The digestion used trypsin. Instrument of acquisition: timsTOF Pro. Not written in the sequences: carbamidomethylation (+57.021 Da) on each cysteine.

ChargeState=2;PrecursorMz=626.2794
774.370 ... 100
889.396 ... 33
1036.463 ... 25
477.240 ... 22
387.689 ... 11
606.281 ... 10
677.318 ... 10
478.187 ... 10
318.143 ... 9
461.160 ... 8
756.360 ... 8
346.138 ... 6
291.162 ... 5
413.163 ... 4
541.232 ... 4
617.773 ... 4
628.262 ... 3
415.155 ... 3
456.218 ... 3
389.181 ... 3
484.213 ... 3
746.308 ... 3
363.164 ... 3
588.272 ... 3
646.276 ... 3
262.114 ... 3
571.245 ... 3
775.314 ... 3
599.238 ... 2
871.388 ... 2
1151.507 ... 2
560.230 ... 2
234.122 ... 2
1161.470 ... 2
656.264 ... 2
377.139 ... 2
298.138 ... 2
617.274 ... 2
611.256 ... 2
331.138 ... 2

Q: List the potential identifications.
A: TNFDPAEWGSK
Estimated confidence: secure, 99%

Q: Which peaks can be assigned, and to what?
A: 774.37 y7, 889.40 y8, 1036.46 y9, 477.24 y4, 387.69 y7 2+, 606.28 y5, 677.32 y6, 478.19 b4, 461.16 b4-NH3, 756.36 y7-H2O, 346.14 b3-NH3, 291.16 y3, 413.16 internal DPAE, 541.23 internal PAEWG, 628.26 b6-H2O, 484.21 internal PAEW, 363.16 b3, 588.27 y5-H2O, 646.28 b6, 262.11 internal NF, 775.31 b7, 871.39 y8-H2O, 234.12 internal NF-CO, 377.14 internal NFD, 298.14 internal PAE, 617.27 prec-H2O 2+, 331.14 internal WGS

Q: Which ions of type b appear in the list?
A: b3, b4, b6 and b7.

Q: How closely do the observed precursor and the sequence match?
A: The error is -10.0 ppm, given a calculated m/z of 626.2857.